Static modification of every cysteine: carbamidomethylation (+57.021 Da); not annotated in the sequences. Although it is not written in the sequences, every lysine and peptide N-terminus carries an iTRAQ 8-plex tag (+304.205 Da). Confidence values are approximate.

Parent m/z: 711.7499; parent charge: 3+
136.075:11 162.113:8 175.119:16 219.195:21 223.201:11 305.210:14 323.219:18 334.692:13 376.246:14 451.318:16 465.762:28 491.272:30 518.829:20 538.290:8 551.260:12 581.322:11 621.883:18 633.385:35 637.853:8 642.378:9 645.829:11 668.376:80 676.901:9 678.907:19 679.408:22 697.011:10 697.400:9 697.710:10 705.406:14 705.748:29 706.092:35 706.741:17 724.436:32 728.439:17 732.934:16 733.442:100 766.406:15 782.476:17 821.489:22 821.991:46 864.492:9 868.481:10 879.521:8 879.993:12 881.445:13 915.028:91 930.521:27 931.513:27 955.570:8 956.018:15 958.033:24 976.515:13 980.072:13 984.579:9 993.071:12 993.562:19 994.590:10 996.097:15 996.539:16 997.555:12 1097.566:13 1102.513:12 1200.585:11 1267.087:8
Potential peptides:
* ADKLTQSLPPGLER (very high)
Molecular formula: C80[13C]14H161N25[15N]2O28 | Calculated mass: 2132.2415 Da | Mass error: -6.4 ppm | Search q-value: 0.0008 | Protein's organism: Phaeodactylum tricornutum | Residues the ladder does not order: K3-L4, P9-E13
Labelled peaks:
175.12: y1
305.21: cleaved tag
334.69: y6^2+
376.25: b1
491.27: b2
518.83: b4^2+
633.39: b6^2+
668.38: y6
676.90: b7^2+
705.75: parent-18^3+
706.09: parent-17^3+
724.44: b8-18^2+
733.44: b8^2+
821.49: b10-18^2+
821.99: y12^2+
868.48: y8
879.52: y13^2+
980.07: b13^2+
996.54: y9

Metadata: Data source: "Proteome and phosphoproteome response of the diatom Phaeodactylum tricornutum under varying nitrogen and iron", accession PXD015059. The sample originates from Phaeodactylum tricornutum. The sample: material: cells. The peptides result from digestion with trypsin. These spectra were measured on LTQ Orbitrap Velos.